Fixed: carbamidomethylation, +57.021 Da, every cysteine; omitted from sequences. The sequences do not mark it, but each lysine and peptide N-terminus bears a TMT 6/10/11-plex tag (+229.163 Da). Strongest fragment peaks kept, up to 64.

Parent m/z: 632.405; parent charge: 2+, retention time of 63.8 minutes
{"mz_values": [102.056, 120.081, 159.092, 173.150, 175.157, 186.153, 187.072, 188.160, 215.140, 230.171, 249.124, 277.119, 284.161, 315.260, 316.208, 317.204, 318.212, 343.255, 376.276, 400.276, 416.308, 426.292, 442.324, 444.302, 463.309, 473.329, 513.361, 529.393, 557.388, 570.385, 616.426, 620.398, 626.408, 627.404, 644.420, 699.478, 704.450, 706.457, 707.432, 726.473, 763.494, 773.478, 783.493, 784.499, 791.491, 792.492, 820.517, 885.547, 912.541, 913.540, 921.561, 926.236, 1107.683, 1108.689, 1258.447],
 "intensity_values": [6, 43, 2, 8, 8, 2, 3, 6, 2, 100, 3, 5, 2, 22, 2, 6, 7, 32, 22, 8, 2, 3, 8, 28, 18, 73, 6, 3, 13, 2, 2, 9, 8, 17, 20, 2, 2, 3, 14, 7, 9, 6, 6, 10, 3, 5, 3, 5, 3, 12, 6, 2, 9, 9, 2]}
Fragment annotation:
  230.171 cleaved tag
  473.329 y2
  120.081 imm(F)
  343.255 b1
  444.302 b2
  315.260 a1
  376.276 y1
  644.420 b4
  707.432 y4
  557.388 b3
  763.494 a5
  620.398 y3
  626.408 b4-18
  921.561 y6
  773.478 b5-18
  791.491 b5
  529.393 a3
  820.517 y5
  426.292 b2-18
  215.140 TI internal
  416.308 a2
  616.426 a4
Best hit: LTISFPK
Probability correct: 99%
Molecular formula: C55[13C]8H104N10[15N]2O14
Matched intensity: 68%

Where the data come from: The sample comes from Danio rerio. Experimental condition: material: liver; time: 21 days exposure. The protease used was trypsin. Spectra from Q Exactive.